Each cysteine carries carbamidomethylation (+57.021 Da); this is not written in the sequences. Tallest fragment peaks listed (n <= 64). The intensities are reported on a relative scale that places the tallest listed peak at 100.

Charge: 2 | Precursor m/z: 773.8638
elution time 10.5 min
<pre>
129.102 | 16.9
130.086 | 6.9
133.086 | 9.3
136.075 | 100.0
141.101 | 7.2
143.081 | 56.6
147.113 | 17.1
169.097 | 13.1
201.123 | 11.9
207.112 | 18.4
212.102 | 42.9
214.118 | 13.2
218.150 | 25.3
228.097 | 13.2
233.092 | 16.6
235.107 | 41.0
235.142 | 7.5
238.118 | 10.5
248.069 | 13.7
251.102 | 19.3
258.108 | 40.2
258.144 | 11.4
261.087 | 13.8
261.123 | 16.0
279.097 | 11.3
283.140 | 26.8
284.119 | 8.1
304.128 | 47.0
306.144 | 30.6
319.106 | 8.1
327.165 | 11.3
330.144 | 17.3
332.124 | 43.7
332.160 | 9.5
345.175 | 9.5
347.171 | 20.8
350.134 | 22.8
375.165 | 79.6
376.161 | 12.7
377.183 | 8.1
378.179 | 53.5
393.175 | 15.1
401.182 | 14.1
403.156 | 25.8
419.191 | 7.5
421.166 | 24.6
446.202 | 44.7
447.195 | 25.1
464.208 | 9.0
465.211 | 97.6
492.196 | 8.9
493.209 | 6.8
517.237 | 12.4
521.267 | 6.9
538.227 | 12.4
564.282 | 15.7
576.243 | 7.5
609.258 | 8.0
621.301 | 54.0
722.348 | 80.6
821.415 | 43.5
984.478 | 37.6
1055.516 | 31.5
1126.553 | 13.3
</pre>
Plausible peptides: {"AAS(fo)YAAYVTGVSCAK": "moderate", "(fo)-AASYAAYVTGVSCAK": "very low"}
The doubt is over which residue is modified.
Measured neutral mass: 1545.713 Da
Peak annotations for the leading candidate: 147.113 y1, 218.150 y2, 378.179 y3, 465.211 y4, 564.282 y5, 621.301 y6, 722.348 y7, 821.415 y8, 984.478 y9, 1055.516 y10, 1126.553 y11, 143.081 b2, 258.108 b3, 421.166 b4, 129.102 y1-H2O, 130.086 y1-NH3, 201.123 y2-NH3, 403.156 b4-H2O, 393.175 a4, 207.112 int(YA-CO), 235.107 int(YA), 248.069 int(SC), 251.102 int(S(fo)Y-CO), 258.144 int(VTG), 261.087 int(S(fo)Y-H2O), 279.097 int(S(fo)Y), 306.144 int(YAA), 319.106 int(SCA), 332.124 int(AS(fo)Y-H2O), 345.175 int(TGVS), 350.134 int(AS(fo)Y), 136.075 imm(Y)

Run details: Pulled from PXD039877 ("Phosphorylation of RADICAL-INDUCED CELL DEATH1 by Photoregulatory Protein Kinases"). The sample comes from Arabidopsis thaliana. The sample: material: recombinant GST-RCD1 protein; treatment: in vitro kinase assay with GST-PPK1; extract: TiO2 phosphopeptide enrichment. Proteins were proteolysed with trypsin. Instrument used: Q Exactive HF. Fragmentation used: HCD.